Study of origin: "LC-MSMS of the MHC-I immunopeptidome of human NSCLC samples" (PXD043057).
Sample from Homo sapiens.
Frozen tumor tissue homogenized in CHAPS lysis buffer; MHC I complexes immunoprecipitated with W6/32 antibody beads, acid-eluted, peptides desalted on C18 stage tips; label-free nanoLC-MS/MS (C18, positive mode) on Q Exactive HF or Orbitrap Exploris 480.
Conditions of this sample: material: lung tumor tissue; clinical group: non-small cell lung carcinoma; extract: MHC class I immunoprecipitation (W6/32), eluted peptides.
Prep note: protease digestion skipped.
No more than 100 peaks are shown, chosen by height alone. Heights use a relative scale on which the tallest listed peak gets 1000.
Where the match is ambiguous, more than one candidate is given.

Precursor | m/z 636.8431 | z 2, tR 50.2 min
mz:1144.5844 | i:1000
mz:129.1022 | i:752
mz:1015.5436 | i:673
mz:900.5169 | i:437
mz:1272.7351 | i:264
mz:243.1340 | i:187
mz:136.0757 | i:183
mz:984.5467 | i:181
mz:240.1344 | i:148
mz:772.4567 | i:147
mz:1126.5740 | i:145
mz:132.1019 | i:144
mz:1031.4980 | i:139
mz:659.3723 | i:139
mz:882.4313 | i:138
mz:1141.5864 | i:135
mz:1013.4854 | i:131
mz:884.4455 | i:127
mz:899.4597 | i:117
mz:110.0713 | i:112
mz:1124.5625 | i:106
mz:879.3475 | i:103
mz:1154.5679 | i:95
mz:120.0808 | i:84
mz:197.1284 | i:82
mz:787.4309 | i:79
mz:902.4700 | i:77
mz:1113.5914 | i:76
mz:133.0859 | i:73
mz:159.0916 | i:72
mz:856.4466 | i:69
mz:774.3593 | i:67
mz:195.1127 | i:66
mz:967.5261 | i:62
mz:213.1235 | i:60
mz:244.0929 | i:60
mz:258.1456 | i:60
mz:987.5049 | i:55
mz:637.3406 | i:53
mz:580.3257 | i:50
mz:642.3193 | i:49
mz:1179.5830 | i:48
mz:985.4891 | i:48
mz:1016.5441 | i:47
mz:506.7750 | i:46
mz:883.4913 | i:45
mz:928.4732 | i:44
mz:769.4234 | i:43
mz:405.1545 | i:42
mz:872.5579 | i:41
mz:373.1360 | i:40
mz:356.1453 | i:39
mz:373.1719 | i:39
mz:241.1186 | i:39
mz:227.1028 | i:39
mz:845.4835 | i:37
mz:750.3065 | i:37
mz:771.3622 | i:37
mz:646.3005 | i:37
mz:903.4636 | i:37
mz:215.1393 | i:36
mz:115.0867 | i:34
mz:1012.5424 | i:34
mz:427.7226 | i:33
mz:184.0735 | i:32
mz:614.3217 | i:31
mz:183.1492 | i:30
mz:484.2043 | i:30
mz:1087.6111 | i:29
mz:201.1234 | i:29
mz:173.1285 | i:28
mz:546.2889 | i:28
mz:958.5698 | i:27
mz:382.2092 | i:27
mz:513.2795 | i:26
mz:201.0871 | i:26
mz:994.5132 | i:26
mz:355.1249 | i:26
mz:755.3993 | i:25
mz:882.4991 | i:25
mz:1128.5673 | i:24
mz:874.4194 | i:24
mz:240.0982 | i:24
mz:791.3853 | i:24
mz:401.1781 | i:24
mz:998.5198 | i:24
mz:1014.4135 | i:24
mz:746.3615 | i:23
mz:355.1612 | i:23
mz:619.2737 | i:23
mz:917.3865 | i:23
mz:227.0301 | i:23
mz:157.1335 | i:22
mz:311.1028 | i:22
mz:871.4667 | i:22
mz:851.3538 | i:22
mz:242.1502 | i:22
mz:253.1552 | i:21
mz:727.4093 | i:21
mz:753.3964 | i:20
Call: KEDQIRELEL (confidence 99%)
Mods: none
Calculated mass: 1271.6721 Da
Mass error: -0.4 ppm
Matched intensity: 52%
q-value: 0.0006
Organism: Homo sapiens
Stretches of unproven order: R6-E7
Fragment annotation: [(1144.5844, "y9"), (1015.5436, "y8"), (900.5169, "y7"), (243.1340, "y2-H2O"), (984.5467, "a8"), (240.1344, "b2-H2O"), (772.4567, "y6"), (1126.5740, "y9-H2O"), (132.1019, "y1"), (659.3723, "y5"), (882.4313, "b7-NH3"), (1141.5864, "b9"), (899.4597, "b7"), (1124.5625, "b9-NH3"), (1113.5914, "a9"), (244.0929, "int(DQ)"), (258.1456, "b2"), (1016.5441, "y8 iso1"), (506.7750, "b8++"), (883.4913, "y7-NH3"), (373.1360, "int(EDQ)"), (356.1453, "b3-NH3"), (373.1719, "b3"), (241.1186, "b2-NH3"), (1012.5424, "b8"), (484.2043, "b4-NH3"), (513.2795, "int(DQIR)"), (355.1249, "int(EDQ-H2O)"), (882.4991, "y7-H2O"), (998.5198, "y8-NH3"), (355.1612, "b3-H2O"), (871.4667, "a7"), (242.1502, "int(QI)"), (753.3964, "b6-NH3")]